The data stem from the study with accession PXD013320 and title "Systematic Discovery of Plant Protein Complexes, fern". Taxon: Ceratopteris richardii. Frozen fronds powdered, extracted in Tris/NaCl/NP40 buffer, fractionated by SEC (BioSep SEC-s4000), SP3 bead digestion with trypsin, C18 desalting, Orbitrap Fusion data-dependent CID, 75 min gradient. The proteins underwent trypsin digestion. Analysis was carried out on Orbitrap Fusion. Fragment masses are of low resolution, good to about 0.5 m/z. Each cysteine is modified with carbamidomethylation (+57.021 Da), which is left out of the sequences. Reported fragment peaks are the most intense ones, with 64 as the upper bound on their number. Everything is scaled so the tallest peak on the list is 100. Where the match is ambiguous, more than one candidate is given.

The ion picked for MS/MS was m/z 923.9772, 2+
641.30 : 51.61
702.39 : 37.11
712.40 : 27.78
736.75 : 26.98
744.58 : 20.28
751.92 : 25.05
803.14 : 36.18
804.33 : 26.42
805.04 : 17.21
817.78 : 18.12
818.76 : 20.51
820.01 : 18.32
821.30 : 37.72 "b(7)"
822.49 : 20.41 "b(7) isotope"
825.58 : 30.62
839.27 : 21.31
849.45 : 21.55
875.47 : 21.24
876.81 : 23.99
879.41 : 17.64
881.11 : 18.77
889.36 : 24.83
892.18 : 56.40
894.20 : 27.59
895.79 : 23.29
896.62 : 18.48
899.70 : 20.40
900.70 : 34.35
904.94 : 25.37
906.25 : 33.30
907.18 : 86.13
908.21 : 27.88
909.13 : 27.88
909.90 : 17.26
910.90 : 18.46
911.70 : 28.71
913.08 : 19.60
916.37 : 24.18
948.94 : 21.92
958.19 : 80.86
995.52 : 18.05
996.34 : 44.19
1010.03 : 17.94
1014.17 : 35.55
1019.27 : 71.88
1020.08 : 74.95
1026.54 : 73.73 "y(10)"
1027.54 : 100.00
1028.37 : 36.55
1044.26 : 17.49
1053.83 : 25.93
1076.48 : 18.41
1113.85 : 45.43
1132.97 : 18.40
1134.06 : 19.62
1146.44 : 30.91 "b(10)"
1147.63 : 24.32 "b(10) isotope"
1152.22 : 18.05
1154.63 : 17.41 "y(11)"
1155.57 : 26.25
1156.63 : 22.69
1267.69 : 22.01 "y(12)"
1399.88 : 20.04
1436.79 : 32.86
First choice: VYSVMLQPLDAAGAQQR
Confidence: 0.90
Modifications: none
Theoretical neutral mass: 1845.9407 Da
Explained intensity: 11%
Bond coverage: 4 of 16